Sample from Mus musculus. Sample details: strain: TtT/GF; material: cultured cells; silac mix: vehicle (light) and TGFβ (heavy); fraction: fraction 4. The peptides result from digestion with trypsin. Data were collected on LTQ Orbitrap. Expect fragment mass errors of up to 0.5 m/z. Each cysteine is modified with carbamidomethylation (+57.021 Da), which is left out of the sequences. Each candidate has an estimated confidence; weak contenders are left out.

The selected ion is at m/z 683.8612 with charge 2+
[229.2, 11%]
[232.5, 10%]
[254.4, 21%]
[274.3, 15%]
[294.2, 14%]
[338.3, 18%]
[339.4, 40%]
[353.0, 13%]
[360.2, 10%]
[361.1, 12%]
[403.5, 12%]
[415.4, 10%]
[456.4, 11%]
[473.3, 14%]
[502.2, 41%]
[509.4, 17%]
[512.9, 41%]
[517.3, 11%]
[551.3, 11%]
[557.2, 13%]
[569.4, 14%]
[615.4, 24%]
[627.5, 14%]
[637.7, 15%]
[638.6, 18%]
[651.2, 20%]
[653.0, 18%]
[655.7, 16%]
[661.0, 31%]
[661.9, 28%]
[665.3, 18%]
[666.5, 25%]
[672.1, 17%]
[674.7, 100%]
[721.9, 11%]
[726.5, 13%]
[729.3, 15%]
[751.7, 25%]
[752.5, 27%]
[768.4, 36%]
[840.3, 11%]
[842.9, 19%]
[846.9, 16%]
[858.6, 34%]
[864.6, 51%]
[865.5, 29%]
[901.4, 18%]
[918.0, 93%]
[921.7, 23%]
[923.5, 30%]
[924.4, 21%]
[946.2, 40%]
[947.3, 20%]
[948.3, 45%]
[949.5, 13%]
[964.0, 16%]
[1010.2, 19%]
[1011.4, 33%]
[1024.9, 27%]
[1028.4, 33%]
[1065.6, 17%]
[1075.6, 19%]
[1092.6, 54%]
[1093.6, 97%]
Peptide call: ICEVINEAVWK(+6.02)
Estimated confidence: confident
Alternatives: nothing close
Modifications: a heavy SILAC label on K11 | Intensity explained: 28% | Bonds covered: 7 of 10 | Stretches of unproven order: E3-V4, A8-V9, W10-K11
Marked peaks:
339.4  y2
509.4  y4
752.5  y6
865.5  y7
1093.6  y9
627.5  y10^2+
274.3  b2
502.2  b4
615.4  b5
729.3  b6
1028.4  b9
674.7  precursor-18^2+